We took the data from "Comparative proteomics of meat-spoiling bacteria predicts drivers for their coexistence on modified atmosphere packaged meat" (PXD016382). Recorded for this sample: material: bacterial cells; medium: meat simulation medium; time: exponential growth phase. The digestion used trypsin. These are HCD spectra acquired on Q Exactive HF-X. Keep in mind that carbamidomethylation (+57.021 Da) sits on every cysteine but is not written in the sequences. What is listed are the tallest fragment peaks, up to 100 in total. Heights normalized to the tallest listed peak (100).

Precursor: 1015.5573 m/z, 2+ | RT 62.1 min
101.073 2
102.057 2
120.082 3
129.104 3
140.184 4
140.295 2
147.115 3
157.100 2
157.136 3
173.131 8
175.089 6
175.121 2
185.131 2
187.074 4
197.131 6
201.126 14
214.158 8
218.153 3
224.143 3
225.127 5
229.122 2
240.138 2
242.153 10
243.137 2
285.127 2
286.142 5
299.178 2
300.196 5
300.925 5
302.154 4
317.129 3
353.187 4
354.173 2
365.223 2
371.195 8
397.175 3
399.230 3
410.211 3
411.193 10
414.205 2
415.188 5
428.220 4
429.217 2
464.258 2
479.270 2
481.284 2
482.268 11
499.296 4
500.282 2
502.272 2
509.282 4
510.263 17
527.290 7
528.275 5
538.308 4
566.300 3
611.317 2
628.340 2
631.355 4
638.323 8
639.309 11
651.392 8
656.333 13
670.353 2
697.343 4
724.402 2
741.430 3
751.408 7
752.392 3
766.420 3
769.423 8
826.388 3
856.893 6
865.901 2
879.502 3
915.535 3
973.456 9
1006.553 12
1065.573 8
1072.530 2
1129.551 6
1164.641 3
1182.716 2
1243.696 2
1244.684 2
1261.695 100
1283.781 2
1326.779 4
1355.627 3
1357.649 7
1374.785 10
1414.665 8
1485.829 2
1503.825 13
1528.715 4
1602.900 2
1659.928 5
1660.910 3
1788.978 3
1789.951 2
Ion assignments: 175.12 is y1, 538.31 is y4, 651.39 is y5, 766.42 is y6, 879.50 is y7, 1065.57 is y9, 1164.64 is y10, 1261.70 is y11, 631.36 is y11++, 1374.79 is y12, 1503.83 is y13, 1602.90 is y14, 1659.93 is y15, 1788.98 is y16, 242.15 is b2, 371.20 is b3, 428.22 is b4, 527.29 is b5, 656.33 is b6, 769.42 is b7, 1243.70 is y11-H2O, 1244.68 is y11-NH3, 1485.83 is y13-H2O, 224.14 is b2-H2O, 225.13 is b2-NH3, 353.19 is b3-H2O, 354.17 is b3-NH3, 410.21 is b4-H2O, 411.19 is b4-NH3, 509.28 is b5-H2O, 510.26 is b5-NH3, 638.32 is b6-H2O, 639.31 is b6-NH3, 751.41 is b7-H2O, 752.39 is b7-NH3, 101.07 is a1, 214.16 is a2, 499.30 is a5, 628.34 is a6, 741.43 is a7, 1006.55 is precursor-H2O++, 129.10 is internal GV-CO, 157.10 is internal GV, 187.07 is internal EG, 197.13 is internal PV, 229.12 is internal VE, 243.14 is internal LE, 286.14 is internal EGV, 399.23 is internal LEGV, 415.19 is internal EGVE, 102.06 is immonium E
Likeliest peptide: QLEGVEIPVGELDISLYR
Estimated confidence: very high, 99%
Share of listed intensity explained: 66% | Cleavages seen: 13 of 17 | From protein: Bifunctional protein PyrR (pyrR, A0A4R9CFH5) | Precursor neutral mass: 2029.100 Da | Order taken from the database: Q1-L2, G10-E11, S15-Y17
Probable second peptide in the scan: TVVWNGPM[Oxidation]GVFEMSNFAK (2+), giving 147.12 is y1, 201.13 is b2, 218.15 is y2, 300.20 is b3, 365.22 is y3, 479.27 is y4, 566.30 is y5, 697.34 is y6, 826.39 is y7, 973.46 is y8, 1072.53 is y9, 1129.55 is y10